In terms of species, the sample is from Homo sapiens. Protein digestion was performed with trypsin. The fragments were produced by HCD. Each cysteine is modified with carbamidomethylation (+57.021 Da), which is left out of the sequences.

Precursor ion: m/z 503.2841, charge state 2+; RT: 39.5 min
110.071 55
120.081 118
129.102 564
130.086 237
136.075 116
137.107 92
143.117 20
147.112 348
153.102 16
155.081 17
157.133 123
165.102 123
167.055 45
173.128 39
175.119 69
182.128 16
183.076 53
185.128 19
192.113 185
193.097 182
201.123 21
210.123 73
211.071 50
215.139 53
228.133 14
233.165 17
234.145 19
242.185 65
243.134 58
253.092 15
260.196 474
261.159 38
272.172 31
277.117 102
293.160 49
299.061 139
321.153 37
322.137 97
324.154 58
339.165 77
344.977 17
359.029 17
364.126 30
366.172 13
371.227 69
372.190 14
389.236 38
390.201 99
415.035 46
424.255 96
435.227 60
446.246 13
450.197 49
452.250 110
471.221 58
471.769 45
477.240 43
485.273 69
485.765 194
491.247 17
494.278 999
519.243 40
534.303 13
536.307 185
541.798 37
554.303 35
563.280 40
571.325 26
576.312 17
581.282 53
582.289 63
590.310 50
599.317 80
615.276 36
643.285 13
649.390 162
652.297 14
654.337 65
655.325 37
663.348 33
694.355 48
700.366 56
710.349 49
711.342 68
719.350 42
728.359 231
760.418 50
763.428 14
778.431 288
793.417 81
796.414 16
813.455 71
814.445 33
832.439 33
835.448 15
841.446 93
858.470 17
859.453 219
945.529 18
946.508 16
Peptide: [Acetyl]-KGEIFELK
Reliability: 99%
Modified residues: acetylation on the N-terminus
Precursor mass error: -0.6 ppm
Matched intensity: 58%
Precursor neutral mass: 1004.554 Da
Fragment annotation: 120.081 [F immonium], 129.102 [y1-18], 130.086 [y1-17], 143.117 [a1], 147.112 [y1], 210.123 [b2-18], 215.139 [internal-EI-28], 228.133 [b2], 233.165 [internal-IF-28], 242.185 [y2-18], 243.134 [internal-EI], 260.196 [y2], 261.159 [internal-IF], 277.117 [internal-FE], 339.165 [b3-18], 371.227 [y3-18], 372.190 [internal-EIF-18], 389.236 [y3], 390.201 [internal-EIF], 452.250 [b4-18], 494.278 [precursor-18^2], 519.243 [internal-EIFE], 536.307 [y4], 599.317 [b5-18], 649.390 [y5], 728.359 [b6-18], 760.418 [y6-18], 778.431 [y6], 835.448 [y7], 841.446 [b7-18], 859.453 [b7]